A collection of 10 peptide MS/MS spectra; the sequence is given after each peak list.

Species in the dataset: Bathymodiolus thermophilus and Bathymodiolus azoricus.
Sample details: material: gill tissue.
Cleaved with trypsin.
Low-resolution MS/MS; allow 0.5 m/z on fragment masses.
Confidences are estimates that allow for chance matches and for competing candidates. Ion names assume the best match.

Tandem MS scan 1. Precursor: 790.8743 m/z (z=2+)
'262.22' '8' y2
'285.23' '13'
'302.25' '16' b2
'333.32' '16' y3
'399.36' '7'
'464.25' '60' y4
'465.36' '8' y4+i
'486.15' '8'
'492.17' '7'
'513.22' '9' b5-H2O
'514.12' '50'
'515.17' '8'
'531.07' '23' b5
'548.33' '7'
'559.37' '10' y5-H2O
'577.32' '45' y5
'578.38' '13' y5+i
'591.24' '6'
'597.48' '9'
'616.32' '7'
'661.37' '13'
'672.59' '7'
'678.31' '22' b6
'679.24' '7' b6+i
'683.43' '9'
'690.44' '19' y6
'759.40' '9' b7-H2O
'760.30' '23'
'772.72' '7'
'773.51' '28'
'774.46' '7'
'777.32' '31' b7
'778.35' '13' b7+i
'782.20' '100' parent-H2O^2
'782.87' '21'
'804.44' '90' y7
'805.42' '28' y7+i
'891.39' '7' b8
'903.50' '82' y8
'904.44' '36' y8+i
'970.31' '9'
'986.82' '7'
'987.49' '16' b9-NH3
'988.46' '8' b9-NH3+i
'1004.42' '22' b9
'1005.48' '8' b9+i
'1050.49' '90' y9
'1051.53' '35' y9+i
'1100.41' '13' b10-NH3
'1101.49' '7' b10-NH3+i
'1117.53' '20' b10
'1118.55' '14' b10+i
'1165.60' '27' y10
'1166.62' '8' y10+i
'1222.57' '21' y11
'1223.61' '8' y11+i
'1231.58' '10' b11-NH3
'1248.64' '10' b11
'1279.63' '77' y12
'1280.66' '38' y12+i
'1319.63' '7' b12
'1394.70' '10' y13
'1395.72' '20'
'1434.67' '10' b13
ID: WDGGDFVNIIMADK (99%)
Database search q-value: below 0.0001

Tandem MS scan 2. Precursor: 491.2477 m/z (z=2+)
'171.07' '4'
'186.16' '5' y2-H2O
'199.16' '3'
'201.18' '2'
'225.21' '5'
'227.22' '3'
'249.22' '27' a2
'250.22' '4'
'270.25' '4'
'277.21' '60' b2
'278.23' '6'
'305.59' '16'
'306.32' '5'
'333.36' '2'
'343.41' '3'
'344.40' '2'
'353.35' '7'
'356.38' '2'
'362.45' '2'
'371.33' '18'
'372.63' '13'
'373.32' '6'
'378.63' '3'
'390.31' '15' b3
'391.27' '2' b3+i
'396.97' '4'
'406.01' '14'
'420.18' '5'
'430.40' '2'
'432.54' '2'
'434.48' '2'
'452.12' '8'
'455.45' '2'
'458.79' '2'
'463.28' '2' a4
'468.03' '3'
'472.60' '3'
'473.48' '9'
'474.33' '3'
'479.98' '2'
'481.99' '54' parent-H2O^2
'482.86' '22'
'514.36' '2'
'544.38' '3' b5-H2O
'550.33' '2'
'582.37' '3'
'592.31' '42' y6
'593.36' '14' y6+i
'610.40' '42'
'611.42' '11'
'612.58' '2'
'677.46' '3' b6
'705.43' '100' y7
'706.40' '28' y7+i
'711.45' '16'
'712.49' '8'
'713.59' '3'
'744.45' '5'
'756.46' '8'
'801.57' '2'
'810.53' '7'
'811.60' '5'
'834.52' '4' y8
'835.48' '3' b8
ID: FEITADTGK (99%)
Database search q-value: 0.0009

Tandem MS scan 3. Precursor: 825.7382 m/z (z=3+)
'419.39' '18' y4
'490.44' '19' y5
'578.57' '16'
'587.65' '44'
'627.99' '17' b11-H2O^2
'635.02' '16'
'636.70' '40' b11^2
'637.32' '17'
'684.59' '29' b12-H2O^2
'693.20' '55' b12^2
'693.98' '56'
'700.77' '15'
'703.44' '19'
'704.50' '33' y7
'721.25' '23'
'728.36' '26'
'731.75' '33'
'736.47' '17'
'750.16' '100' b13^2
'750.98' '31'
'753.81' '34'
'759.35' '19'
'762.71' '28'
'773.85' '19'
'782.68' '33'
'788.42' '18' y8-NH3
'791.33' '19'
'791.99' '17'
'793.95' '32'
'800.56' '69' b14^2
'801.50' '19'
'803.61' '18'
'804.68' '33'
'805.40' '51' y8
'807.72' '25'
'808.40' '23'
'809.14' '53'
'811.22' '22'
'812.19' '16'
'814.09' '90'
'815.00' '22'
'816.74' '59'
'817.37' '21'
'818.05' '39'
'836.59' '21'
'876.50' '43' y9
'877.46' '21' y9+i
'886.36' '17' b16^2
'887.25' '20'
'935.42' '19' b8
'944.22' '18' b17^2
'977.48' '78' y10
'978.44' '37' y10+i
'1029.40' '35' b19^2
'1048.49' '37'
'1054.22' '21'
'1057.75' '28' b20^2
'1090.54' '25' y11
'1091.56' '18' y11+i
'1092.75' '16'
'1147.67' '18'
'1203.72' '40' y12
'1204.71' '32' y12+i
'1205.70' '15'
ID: DKQM(+15.99)TEADHTVIITATDVAGNTK (99%)
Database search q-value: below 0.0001

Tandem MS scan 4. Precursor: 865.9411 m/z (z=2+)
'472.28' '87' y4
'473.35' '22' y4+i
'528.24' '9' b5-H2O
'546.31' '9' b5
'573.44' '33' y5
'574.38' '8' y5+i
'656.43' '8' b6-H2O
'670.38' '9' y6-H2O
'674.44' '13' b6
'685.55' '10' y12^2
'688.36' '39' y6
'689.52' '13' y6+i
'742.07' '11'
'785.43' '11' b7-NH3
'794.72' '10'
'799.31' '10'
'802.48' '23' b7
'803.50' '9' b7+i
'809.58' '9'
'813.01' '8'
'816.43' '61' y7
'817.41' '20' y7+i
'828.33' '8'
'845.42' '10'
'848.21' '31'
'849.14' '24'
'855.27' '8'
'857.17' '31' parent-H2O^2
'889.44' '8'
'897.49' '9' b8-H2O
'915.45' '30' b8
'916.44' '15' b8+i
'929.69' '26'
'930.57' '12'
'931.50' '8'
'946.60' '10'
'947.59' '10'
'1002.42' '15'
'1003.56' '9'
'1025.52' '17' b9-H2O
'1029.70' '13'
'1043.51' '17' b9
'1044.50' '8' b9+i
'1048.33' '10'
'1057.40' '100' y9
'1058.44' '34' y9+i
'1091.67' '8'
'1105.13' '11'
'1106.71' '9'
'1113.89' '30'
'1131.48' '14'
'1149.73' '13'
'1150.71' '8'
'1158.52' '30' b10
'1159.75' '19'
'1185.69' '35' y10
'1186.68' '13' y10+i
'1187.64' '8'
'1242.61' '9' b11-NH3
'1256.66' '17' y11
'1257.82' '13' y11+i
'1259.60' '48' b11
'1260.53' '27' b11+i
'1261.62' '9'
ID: MTELAQQIQDTPSLR (99%)
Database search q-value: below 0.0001

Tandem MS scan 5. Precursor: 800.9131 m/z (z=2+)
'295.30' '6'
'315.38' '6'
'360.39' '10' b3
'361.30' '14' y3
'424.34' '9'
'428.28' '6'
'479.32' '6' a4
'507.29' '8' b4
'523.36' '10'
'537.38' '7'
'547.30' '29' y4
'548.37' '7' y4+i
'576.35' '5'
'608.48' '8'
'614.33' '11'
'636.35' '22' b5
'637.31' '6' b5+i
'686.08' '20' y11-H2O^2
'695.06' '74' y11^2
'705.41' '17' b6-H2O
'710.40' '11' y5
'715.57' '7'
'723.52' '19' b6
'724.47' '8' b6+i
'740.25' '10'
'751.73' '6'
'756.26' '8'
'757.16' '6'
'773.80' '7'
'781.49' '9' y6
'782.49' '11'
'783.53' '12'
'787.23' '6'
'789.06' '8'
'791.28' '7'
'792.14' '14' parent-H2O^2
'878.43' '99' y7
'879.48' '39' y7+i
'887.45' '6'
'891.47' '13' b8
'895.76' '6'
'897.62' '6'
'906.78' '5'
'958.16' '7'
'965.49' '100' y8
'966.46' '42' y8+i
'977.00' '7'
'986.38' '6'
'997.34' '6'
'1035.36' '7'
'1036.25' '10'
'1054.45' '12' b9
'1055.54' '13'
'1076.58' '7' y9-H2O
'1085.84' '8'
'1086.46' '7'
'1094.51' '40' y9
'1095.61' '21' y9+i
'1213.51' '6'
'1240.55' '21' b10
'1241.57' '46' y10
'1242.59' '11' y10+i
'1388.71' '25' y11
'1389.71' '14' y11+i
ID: VIFFESPAYWSVR (99%)
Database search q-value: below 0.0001

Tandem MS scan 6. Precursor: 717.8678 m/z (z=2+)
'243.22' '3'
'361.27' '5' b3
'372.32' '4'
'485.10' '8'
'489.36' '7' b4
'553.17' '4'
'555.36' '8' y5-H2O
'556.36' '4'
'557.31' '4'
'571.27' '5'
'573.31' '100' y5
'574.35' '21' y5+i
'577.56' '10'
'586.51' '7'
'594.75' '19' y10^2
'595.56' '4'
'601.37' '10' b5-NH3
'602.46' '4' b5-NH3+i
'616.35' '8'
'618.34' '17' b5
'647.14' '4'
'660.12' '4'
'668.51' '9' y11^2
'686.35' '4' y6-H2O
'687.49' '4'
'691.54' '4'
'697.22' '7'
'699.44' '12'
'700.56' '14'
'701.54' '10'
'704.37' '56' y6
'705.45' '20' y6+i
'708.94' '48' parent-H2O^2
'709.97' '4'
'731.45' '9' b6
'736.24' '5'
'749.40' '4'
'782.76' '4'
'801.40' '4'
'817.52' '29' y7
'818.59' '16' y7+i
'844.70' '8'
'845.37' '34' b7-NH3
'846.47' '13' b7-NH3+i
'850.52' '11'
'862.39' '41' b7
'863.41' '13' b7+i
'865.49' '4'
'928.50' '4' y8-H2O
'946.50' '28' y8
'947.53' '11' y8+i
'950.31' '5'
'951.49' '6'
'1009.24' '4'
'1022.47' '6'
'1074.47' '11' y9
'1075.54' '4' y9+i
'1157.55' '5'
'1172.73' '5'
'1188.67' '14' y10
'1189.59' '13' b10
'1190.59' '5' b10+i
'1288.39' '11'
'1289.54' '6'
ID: VFNQELMPTEVK (99%)
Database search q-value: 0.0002

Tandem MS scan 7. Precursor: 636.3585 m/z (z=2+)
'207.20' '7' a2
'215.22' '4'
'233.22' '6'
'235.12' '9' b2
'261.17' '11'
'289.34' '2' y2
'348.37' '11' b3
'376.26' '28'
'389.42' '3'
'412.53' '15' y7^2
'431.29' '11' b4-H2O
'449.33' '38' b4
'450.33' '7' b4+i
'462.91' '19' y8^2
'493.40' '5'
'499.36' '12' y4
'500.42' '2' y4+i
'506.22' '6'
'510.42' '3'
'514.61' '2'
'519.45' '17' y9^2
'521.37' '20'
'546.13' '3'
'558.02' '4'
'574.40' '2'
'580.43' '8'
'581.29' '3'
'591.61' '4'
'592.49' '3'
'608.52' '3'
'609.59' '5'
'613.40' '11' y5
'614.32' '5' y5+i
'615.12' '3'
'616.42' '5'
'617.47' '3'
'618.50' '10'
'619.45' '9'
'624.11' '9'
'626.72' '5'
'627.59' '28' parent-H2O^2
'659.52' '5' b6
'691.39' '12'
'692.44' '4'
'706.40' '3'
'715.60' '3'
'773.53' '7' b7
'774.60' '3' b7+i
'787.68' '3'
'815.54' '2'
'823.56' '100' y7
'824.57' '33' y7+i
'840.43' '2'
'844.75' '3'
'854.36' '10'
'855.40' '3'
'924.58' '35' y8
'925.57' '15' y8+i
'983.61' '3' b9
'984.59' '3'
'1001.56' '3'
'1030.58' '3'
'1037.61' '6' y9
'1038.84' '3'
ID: SFITPINPINR (99%)
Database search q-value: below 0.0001

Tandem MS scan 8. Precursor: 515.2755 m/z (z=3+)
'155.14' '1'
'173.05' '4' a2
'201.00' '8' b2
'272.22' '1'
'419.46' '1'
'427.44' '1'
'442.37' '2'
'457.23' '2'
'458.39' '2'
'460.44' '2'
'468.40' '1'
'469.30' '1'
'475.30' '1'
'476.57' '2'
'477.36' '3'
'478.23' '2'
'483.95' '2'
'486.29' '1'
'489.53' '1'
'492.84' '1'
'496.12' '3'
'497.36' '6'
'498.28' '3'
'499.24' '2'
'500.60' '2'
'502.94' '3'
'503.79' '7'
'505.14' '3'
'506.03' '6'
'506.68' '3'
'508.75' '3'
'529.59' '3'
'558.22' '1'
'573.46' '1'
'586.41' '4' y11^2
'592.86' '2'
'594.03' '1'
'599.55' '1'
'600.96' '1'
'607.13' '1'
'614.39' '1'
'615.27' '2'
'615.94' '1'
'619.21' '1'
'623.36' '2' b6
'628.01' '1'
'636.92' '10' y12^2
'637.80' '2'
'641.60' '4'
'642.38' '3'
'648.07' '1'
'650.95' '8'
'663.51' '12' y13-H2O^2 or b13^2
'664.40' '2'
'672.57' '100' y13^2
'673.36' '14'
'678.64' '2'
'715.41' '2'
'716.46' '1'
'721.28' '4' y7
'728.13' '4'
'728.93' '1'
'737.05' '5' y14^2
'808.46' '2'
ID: AEATIHISGADLFAK (99%)
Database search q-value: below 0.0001

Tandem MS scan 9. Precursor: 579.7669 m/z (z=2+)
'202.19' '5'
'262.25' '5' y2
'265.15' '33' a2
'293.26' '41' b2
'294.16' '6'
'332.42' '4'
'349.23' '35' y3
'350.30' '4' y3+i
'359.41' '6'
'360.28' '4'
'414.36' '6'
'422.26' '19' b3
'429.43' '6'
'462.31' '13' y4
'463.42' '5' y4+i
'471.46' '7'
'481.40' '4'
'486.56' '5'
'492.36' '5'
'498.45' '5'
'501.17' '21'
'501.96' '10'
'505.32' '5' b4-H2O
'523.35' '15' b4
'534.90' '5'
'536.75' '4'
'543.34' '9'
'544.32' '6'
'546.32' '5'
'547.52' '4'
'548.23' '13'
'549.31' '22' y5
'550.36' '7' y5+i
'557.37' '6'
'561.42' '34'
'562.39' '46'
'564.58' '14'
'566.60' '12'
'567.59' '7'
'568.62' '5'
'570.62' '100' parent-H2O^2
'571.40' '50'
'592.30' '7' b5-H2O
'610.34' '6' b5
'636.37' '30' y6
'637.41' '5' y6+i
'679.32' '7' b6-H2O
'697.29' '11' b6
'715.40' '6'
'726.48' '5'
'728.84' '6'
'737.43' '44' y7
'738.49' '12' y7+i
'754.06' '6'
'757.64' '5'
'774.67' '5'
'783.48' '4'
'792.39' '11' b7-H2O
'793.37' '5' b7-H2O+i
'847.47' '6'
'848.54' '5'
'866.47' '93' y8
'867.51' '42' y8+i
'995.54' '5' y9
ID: YEETSSISSR (99%)
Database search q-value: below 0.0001

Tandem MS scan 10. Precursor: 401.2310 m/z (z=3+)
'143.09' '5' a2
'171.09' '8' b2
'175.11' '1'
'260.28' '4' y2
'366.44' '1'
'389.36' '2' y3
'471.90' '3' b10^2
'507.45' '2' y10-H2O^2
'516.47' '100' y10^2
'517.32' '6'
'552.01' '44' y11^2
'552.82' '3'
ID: VAGAKGDTIELK (90%)
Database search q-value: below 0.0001